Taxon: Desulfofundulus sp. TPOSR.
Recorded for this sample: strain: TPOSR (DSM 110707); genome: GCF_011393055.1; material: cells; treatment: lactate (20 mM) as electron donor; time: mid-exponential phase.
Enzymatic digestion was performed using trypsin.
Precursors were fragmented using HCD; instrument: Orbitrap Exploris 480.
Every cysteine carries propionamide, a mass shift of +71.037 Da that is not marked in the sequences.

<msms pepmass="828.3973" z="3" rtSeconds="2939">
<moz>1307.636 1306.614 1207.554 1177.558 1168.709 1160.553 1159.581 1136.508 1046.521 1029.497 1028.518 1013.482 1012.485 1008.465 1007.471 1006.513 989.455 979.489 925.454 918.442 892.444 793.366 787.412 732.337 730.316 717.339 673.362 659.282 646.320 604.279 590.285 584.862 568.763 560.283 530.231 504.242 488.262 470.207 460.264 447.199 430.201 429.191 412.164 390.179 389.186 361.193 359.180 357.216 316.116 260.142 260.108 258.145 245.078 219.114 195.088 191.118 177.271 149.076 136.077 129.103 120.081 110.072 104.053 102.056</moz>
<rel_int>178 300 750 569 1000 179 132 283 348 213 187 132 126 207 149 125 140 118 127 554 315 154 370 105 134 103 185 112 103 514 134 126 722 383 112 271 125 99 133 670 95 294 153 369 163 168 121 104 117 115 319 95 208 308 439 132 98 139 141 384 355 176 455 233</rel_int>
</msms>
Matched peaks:
mz,ion
390.179,y3 +HSF
447.199,y4 +G
560.283,y5 +L
673.362,y6 +L
787.412,y7 +N
918.442,y8 +M
1046.521,y9 +Q
1177.558,y10 +M
219.114,b2 +FA
793.366,b7
892.444,b8 +V
1007.471,b9 +D
504.242,b9^2+
1136.508,b10 +E
568.763,b10^2+
1207.554,b11 +A
604.279,b11^2+
1306.614,b12 +V
429.191,y4-H2O
1028.518,y9-H2O
1029.497,y9-NH3
989.455,b9-H2O
191.118,a2
195.088,int GH
245.078,int DE
260.108,int MQ
260.142,int MK
316.116,int DEA
530.231,int PMSVD
102.056,imm. E
104.053,imm. M
110.072,imm. H
120.081,imm. F
Rank 1: FAMKPMSVDEAVMQMNLLGHSF (0.99)
Mods: none
Elemental formula: C109H171N27O31S4
Precursor mass error: +7.4 ppm
Bond coverage: 14 of 21
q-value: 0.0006
Protein match: Ribosome hibernation promoting factor (hpf, A0A1M6BYM2)
Neutral mass: 2482.170 Da
Order not shown by the fragments: F1-A2, M3-S7, H20-F22